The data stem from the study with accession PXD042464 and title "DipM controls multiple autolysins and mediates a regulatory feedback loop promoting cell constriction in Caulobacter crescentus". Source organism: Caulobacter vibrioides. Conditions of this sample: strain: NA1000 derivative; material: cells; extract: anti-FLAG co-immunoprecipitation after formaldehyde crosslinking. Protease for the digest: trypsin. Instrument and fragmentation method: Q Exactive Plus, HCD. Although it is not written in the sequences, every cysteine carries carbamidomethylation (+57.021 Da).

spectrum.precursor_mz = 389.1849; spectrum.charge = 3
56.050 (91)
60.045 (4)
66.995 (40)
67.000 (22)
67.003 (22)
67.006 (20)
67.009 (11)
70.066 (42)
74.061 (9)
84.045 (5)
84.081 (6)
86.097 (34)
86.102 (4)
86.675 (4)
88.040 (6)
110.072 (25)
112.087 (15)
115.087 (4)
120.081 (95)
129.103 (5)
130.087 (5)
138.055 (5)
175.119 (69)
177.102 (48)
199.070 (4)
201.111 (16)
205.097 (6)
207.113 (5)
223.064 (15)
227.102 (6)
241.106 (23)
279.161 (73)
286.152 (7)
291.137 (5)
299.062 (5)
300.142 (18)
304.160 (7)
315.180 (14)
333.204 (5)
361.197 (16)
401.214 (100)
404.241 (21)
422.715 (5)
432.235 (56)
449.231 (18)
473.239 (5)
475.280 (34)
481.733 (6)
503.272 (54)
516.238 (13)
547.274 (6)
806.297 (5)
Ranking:
1. RGFAAM(ox)DPER	high
Modifications: oxidation on M6; Chemical formula: C48H76N16O16S; Error: -1.5 ppm; Explained intensity: 54%; Bond coverage: 7 of 9; Protein match: General stress protein GsiB (CCNA_01236, A0A0H3C7G4); Organism: Caulobacter vibrioides; Measured neutral mass: 1164.533 Da
What each peak is: y1 (175.119); y2 (304.160); y3 (401.214); y3^2 (201.111); y4 (516.238); b3 (361.197); b4 (432.235); b5 (503.272); y2-H2O (286.152); a3 (333.204); a4 (404.241); a5 (475.280); int GF-CO (177.102); int GF (205.097); int PE (227.102); imm(P) (70.066); imm(E-H2O) (84.045); imm(D) (88.040); imm(R-NH3) (112.087); imm(F) (120.081)